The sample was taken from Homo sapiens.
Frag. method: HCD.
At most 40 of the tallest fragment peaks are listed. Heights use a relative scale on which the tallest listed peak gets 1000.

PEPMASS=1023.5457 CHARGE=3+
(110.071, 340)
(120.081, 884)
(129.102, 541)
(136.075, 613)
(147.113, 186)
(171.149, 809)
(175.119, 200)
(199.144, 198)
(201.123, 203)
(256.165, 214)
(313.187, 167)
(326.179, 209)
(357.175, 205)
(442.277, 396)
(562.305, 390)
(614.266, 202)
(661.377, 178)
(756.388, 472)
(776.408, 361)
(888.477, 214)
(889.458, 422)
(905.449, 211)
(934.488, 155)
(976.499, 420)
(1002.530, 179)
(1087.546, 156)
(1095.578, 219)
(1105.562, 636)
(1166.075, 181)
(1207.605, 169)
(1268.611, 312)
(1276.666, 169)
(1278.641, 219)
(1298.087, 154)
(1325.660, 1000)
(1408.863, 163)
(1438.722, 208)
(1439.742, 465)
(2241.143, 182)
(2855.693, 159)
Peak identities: 1325.66 [y12], 120.08 [immonium F], 171.15 [a2], 1105.56 [y10], 136.08 [immonium Y], 562.31 [y5], 776.41 [y7], 110.07 [immonium H], 1268.61 [y11], 256.17 [b3], 888.48 [b9], 905.45 [y8], 326.18 [y3], 1438.72 [y13], 357.18 [int(VGAE)], 201.12 [int(LS)], 199.14 [b2], 661.38 [y6], 313.19 [int(IQA)], 1087.55 [y10-H2O], 934.49 [y17^2+]
Possible identities:
- VVGAETAFLIQALSTQLGYSLEDVHVIGH isolated at M+1: 0.90
Backbone bonds with an ion: 13 of 28
Taxon: Homo sapiens
Precursor neutral mass: 3067.615 Da (M+1 peak)